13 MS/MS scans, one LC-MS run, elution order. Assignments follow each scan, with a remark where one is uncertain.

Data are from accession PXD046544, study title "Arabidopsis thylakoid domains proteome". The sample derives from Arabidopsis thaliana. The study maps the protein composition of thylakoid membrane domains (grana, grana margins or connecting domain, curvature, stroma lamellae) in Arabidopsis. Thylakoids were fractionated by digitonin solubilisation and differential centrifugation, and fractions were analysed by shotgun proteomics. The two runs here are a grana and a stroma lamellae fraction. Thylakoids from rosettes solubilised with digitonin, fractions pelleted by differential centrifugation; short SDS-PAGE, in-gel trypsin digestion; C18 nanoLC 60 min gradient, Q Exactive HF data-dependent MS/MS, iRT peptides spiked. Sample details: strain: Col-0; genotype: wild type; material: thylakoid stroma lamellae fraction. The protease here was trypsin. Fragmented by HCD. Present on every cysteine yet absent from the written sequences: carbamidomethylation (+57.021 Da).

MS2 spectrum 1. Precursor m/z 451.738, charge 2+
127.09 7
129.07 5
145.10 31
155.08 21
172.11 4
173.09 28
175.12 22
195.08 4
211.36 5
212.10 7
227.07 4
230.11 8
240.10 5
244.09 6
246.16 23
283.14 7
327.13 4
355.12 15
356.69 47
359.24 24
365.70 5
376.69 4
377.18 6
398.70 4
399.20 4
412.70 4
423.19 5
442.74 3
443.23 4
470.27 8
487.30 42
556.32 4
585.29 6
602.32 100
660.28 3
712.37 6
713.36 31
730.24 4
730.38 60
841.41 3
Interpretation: ATQN(+0.98)QLAR - near certain, 99%
Fragment assignments: 145.10 is a2, 155.08 is b2-H2O, 173.09 is b2, 175.12 is y1, 212.10 is int(TQ-H2O), 230.11 is int(TQ), 244.09 is int(QN(+0.98)), 246.16 is y2, 283.14 is b3-H2O, 359.24 is y3, 365.70 is y6++, 442.74 is precursor-H2O++, 470.27 is y4-NH3, 487.30 is y4, 585.29 is y5-NH3, 602.32 is y5, 713.36 is y6-NH3, 730.38 is y6

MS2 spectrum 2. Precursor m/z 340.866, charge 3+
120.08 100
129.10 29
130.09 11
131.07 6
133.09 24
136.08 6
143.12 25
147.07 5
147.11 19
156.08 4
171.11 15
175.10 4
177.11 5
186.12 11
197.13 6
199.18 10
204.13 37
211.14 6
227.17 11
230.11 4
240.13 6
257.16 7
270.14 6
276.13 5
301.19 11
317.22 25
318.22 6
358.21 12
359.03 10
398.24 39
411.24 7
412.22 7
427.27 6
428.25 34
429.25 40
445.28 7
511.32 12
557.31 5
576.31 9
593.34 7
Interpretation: KQTAFQLGK - near certain, 99%
Fragment assignments: 120.08 is b2-H2O++, 129.10 is y1-H2O, 130.09 is y1-NH3, 143.12 is int(LG-CO), 147.11 is y1, 171.11 is int(LG), 186.12 is y2-H2O, 204.13 is y2, 230.11 is int(QT), 240.13 is b2-NH3, 257.16 is b2, 276.13 is int(FQ), 317.22 is y3, 358.21 is b3, 411.24 is b4-H2O, 412.22 is b4-NH3, 427.27 is y4-H2O, 428.25 is y4-NH3, 429.25 is b4, 445.28 is y4, 576.31 is b5

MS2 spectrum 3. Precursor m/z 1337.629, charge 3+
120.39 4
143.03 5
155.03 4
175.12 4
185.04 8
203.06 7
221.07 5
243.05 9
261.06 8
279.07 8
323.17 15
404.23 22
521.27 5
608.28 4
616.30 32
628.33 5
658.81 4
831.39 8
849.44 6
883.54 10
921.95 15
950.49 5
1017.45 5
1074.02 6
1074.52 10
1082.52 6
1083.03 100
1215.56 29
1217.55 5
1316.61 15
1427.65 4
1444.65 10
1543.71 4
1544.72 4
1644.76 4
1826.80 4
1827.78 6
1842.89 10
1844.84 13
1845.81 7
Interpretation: ALSPAESQTEDQTQTQEPPQPTTVQTPTGESQPN(+0.98)GTAR isolated at M+2 - long shot, 35%; else none of these - likely, 65%
Fragment assignments: 175.12 is y1, 323.17 is int(PPQ), 404.23 is y4, 521.27 is int(PPQPT), 608.28 is y12++, 616.30 is y6, 628.33 is int(PTTVQT), 658.81 is y13++, 831.39 is y8, 921.95 is y18++, 1017.45 is y10, 1074.02 is y21-H2O++, 1074.52 is y21-NH3++, 1083.03 is y21++, 1215.56 is y12, 1316.61 is y13, 1427.65 is y14-NH3, 1444.65 is y14, 1543.71 is y15, 1544.72 is y15 M+1, 1644.76 is y16, 1826.80 is b17-H2O, 1827.78 is b17-NH3, 1842.89 is y18, 1844.84 is b17

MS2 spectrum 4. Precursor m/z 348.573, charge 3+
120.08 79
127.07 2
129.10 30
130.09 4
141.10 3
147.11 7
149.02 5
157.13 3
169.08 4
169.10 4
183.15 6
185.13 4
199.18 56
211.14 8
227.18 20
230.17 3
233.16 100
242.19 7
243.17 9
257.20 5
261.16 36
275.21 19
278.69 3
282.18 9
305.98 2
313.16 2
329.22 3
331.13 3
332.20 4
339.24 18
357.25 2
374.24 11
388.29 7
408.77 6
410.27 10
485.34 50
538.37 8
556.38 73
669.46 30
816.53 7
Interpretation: LLFIAPLKK isolated at M+1 - near certain, 99%
Fragment assignments: 120.08 is immonium F, 129.10 is y1-H2O, 130.09 is y1-NH3, 147.11 is y1, 157.13 is int(IA-CO), 183.15 is int(PL-CO), 185.13 is int(IA), 199.18 is a2, 211.14 is int(PL), 227.18 is b2, 233.16 is int(LF-CO), 242.19 is int(LK), 243.17 is y4++, 257.20 is y2-H2O, 261.16 is int(LF), 275.21 is y2, 278.69 is y5++, 282.18 is int(IAP), 332.20 is int(FIA), 339.24 is int(PLK), 374.24 is b3, 388.29 is y3, 408.77 is y7++, 410.27 is int(APLK), 485.34 is y4, 556.38 is y5, 669.46 is y6, 816.53 is y7

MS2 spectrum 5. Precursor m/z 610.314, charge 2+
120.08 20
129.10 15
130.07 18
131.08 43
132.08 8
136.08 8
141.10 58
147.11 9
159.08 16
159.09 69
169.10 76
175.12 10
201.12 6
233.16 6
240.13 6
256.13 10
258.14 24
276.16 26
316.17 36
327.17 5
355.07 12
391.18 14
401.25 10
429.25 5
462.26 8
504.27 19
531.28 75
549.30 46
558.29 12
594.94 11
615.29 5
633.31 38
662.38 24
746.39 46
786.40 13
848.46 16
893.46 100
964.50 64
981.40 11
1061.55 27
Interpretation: SAPAFIELDT(+27.99)K - very likely, 90%
Fragment assignments: 120.08 is immonium F, 129.10 is y1-H2O, 131.08 is a2, 141.10 is int(AP-CO), 147.11 is y1, 159.08 is b2, 169.10 is int(AP), 240.13 is int(APA), 256.13 is b3, 258.14 is y2-H2O, 276.16 is y2, 316.17 is int(PAF), 327.17 is b4, 391.18 is y3, 429.25 is int(PAFI), 504.27 is y4, 531.28 is y9++, 558.29 is int(PAFIE), 633.31 is y5, 746.39 is y6, 893.46 is y7, 964.50 is y8, 1061.55 is y9

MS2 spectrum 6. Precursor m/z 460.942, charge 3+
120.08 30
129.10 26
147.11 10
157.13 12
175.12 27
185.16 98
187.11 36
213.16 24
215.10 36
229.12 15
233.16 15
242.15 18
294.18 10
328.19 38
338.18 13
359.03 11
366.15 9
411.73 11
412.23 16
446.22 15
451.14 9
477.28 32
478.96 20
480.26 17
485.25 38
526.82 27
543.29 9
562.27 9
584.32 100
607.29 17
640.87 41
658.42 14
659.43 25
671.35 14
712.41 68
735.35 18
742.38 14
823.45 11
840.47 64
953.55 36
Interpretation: VLDVLQKVFYR isolated at M+1 - near certain, 99%
Fragment assignments: 120.08 is immonium F, 175.12 is y1, 185.16 is a2, 187.11 is int(DV-CO), 213.16 is b2, 215.10 is int(DV), 229.12 is int(LD), 242.15 is int(LQ), 328.19 is b3, 338.18 is y2, 412.23 is y6-NH3++, 477.28 is y7++, 485.25 is y3, 526.82 is y8++, 584.32 is y4, 640.87 is y10++, 712.41 is y5, 823.45 is y6-NH3, 840.47 is y6, 953.55 is y7

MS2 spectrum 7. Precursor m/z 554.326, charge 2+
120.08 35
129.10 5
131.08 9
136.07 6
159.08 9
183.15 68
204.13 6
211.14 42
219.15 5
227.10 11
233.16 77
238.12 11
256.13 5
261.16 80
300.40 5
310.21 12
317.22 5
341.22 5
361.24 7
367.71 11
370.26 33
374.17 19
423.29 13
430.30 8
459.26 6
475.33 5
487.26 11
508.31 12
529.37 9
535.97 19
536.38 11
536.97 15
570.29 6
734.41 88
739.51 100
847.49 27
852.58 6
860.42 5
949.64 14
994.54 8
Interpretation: IFIPEFLTK - near certain, 99%
Fragment assignments: 120.08 is immonium F, 129.10 is y1-H2O, 183.15 is int(IP-CO), 211.14 is int(IP), 227.10 is int(PE), 233.16 is a2, 261.16 is b2, 361.24 is y3, 367.71 is y6++, 374.17 is int(PEF), 487.26 is int(FIPE), 508.31 is y4, 734.41 is y6, 847.49 is y7

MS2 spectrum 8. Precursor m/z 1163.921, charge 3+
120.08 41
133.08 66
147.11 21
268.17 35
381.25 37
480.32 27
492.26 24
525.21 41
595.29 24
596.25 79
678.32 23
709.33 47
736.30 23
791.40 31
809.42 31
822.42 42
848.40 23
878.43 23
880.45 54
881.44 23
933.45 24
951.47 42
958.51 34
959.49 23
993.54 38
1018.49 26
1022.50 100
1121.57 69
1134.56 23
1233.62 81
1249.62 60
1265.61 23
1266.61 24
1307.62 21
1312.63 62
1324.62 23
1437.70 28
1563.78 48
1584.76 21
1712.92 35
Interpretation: ETHNLTLALDDTLFGGQVSNLQVAELLACM(+15.99)AK isolated at M+1 - near certain, 99%
Fragment assignments: 120.08 is immonium F, 147.11 is y1, 525.21 is y4, 595.29 is b5, 596.25 is y5, 678.32 is b6-H2O, 709.33 is y6, 791.40 is b7-H2O, 809.42 is b7, 822.42 is y7, 880.45 is b8, 933.45 is y8-H2O, 951.47 is y8, 993.54 is b9, 1022.50 is y9, 1121.57 is y10, 1249.62 is y11, 1307.62 is b12-NH3, 1324.62 is b12, 1437.70 is b13, 1563.78 is y14, 1584.76 is b14

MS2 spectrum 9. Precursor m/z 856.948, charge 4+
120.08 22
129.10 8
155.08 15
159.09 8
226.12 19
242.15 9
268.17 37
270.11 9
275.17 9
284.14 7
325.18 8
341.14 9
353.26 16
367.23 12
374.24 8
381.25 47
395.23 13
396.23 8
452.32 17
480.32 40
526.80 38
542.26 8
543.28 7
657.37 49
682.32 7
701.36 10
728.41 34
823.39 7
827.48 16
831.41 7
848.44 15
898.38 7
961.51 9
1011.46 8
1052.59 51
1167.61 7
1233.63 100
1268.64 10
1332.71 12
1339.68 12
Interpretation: QLAVMSAFLGPDQAATEQLLATDPQVAPWVQK isolated at M+1 - very likely, 90%
Fragment assignments: 120.08 is immonium F, 129.10 is y1-H2O, 155.08 is int(GP), 159.09 is immonium W, 226.12 is int(PQ), 242.15 is b2, 268.17 is int(LGP), 270.11 is int(GPD), 275.17 is y2, 284.14 is int(PW), 325.18 is int(PQV), 341.14 is int(PDQ), 374.24 is y3, 395.23 is b4-NH3, 396.23 is int(PQVA), 526.80 is y9++, 657.37 is y5, 701.36 is b7, 728.41 is y6, 827.48 is y7, 831.41 is b8-NH3, 848.44 is b8, 961.51 is b9, 1052.59 is y9, 1167.61 is y10, 1268.64 is y11, 1339.68 is y12

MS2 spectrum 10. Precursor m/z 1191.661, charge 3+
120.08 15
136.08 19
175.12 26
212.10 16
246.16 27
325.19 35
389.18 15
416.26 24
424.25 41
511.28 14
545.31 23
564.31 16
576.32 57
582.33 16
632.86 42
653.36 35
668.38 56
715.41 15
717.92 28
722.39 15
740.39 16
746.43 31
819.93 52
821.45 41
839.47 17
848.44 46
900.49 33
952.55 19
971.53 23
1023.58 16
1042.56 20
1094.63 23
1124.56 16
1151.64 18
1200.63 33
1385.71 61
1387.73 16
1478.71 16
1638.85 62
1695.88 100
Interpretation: NPLVSAASVIAAGLAVGLASIGPGVGQGTAAGQAVEGIAR isolated at M+2 - near certain, 99%
Fragment assignments: 175.12 is y1, 212.10 is b2, 246.16 is y2, 325.19 is b3, 416.26 is y4, 424.25 is b4, 511.28 is b5, 545.31 is y5, 564.31 is b6-H2O, 582.33 is b6, 653.36 is b7, 715.41 is y7, 722.39 is b8-H2O, 740.39 is b8, 819.93 is y18++, 821.45 is b9-H2O, 839.47 is b9, 848.44 is y19++, 900.49 is y9, 952.55 is b10, 971.53 is y10, 1023.58 is b11, 1042.56 is y11, 1094.63 is b12, 1151.64 is b13, 1200.63 is y13, 1385.71 is y15, 1638.85 is y18, 1695.88 is y19

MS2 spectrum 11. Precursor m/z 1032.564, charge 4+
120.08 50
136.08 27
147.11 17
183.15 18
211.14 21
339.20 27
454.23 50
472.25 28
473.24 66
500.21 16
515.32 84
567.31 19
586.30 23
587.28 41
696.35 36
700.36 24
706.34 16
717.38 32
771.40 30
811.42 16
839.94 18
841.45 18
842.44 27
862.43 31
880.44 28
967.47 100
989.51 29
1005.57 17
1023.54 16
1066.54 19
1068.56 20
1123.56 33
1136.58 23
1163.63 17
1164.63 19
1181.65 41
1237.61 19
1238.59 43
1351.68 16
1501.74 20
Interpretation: GALAQLNIETGIPIQDIEPLVLLNVAFFFFAAINPGN(+0.98)GK isolated at M+1 - very likely, 85%; else none of these - long shot, 15%
Fragment assignments: 120.08 is immonium F, 147.11 is y1, 339.20 is int(PIQ), 454.23 is int(PIQD), 473.24 is y5, 567.31 is int(PIQDI), 587.28 is y6, 696.35 is int(PIQDIE), 700.36 is y7, 771.40 is y8, 842.44 is y9, 989.51 is y10, 1068.56 is b11, 1136.58 is y11, 1163.63 is b12-H2O, 1164.63 is b12-NH3, 1181.65 is b12, 1501.74 is y14

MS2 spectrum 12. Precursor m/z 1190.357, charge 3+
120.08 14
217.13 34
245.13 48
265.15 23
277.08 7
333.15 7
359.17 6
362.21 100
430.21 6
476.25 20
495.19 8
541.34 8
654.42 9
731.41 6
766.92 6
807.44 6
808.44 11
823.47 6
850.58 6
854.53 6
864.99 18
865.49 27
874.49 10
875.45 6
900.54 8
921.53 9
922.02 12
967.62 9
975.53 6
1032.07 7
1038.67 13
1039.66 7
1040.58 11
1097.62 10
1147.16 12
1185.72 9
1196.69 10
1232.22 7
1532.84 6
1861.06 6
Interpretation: IRGTLLLSLAFM(+15.99)EALTIYGLVVALALLFANPFV isolated at M+3 - very likely, 90%
Fragment assignments: 120.08 is immonium F, 217.13 is int(PF-CO), 245.13 is int(PF), 265.15 is y2, 277.08 is int(M(+15.99)E), 333.15 is int(FAN), 359.17 is int(NPF), 362.21 is y3, 430.21 is int(FANP), 476.25 is y4, 495.19 is int(AFM(+15.99)E), 541.34 is b5, 654.42 is b6, 731.41 is b13++, 766.92 is b14++, 807.44 is y7, 808.44 is y7 M+1, 823.47 is b15++, 854.53 is b8, 864.99 is b16-H2O++, 865.49 is b16-NH3++, 921.53 is b17-H2O++, 922.02 is b17-NH3++, 967.62 is b9, 1032.07 is b19-NH3++, 1038.67 is b10, 1040.58 is b19++, 1185.72 is b11, 1532.84 is b14

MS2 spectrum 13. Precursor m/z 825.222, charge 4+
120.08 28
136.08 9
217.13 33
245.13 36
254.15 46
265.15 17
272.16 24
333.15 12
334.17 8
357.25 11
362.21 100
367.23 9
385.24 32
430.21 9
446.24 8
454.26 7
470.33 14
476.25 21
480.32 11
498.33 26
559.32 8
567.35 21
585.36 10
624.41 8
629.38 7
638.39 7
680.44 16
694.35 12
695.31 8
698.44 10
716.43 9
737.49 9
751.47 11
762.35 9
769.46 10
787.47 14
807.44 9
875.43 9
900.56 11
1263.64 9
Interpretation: GTLLLSLAFM(+15.99)EALTIYGLVVALALLFANPFV isolated at M+1 - very likely, 90%
Fragment assignments: 120.08 is immonium F, 136.08 is immonium Y, 217.13 is int(PF-CO), 245.13 is int(PF), 254.15 is b3-H2O, 265.15 is y2, 272.16 is b3, 333.15 is int(FAN), 334.17 is int(IYG), 357.25 is a4, 362.21 is y3, 367.23 is b4-H2O, 385.24 is b4, 430.21 is int(FANP), 446.24 is int(LFAN), 470.33 is a5, 476.25 is y4, 480.32 is b5-H2O, 498.33 is b5, 567.35 is b6-H2O, 585.36 is b6, 680.44 is b7-H2O, 694.35 is y6, 698.44 is b7, 751.47 is b8-H2O, 807.44 is y7